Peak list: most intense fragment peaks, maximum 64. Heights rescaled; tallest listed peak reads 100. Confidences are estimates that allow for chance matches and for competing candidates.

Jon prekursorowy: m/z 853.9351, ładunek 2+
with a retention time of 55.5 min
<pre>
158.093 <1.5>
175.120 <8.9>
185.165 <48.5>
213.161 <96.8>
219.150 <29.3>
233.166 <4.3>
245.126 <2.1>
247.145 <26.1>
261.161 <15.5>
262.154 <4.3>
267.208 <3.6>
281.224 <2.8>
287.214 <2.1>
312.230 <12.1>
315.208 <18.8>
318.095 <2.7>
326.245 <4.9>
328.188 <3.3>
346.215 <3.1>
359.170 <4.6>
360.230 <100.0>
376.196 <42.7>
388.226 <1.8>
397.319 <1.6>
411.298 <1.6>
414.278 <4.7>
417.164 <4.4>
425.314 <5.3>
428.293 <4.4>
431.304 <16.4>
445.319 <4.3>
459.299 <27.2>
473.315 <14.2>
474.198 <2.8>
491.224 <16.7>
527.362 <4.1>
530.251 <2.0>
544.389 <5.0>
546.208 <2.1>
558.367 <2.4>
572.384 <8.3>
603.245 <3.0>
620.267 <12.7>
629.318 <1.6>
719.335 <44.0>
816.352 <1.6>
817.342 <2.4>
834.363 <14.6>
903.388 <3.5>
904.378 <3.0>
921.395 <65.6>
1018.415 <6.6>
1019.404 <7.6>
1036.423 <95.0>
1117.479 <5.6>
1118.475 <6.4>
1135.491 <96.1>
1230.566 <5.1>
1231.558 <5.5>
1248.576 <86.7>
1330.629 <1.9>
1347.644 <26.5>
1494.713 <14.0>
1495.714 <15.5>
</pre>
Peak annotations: 175.120 is y(1), 262.154 is y(2), 376.196 is y(3), 491.224 is y(4), 620.267 is y(5), 719.335 is y(6), 834.363 is y(7), 921.395 is y(8), 1036.423 is y(9), 1135.491 is y(10), 1248.576 is y(11), 1347.644 is y(12), 1494.713 is y(13), 213.161 is b(2), 360.230 is b(3), 459.299 is b(4), 572.384 is b(5), 158.093 is y(1)-NH3, 245.126 is y(2)-NH3, 359.170 is y(3)-NH3, 474.198 is y(4)-NH3, 603.245 is y(5)-NH3, 816.352 is y(7)-H2O, 817.342 is y(7)-NH3, 903.388 is y(8)-H2O, 1018.415 is y(9)-H2O, 1019.404 is y(9)-NH3, 1117.479 is y(10)-H2O, 1118.475 is y(10)-NH3, 1230.566 is y(11)-H2O, 1231.558 is y(11)-NH3, 1330.629 is y(12)-NH3, 185.165 is a(2), 431.304 is a(4), 544.389 is a(5), 219.150 is FV-CO internal, 233.166 is LF-CO internal, 247.145 is FV internal, 261.161 is LF internal, 312.230 is VLV internal, 318.095 is DSD internal, 328.188 is LVD internal, 417.164 is VDSD internal, 473.315 is LFVL internal, 1495.714 is y(13) M+1
Putative peptide: VLFVLVDSDVEDNSR (99%)
Formula: C74H119N19O27
Monoisotopic mass: 1705.8523 Da
Explained intensity: 93%
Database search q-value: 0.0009
Observed mass: 1705.856 Da
Order not shown by the fragments: V1-L2

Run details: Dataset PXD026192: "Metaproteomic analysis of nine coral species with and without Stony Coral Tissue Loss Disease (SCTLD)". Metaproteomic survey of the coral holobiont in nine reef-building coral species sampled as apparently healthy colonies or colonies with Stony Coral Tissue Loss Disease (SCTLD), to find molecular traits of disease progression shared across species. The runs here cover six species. Recorded for this sample: organism: Pseudodiploria strigosa; material: coral nubbin (tissue with skeleton). Protease for the digest: trypsin. Run on Orbitrap Fusion Lumos.